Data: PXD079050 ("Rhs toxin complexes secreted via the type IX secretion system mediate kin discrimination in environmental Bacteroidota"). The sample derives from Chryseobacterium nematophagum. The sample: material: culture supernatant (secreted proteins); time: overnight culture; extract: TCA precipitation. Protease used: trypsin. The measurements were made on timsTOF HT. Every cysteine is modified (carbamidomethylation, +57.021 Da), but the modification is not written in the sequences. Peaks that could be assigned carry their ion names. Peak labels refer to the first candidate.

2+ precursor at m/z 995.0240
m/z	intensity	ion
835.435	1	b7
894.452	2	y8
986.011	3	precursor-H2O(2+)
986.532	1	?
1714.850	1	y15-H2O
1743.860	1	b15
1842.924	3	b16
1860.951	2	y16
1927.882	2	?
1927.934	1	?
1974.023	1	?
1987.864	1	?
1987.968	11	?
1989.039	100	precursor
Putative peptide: KKNTFTDFIDAGEYLVK [90%]
Modified residues: none
Chemical formula: C92H141N21O28
Precursor error: +4.0 ppm
Backbone bonds with an ion: 5 of 16
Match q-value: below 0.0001
Measured neutral mass: 1988.033 Da
Order not fixed by the main ion series: K2-D7, F8-I9, D10-L15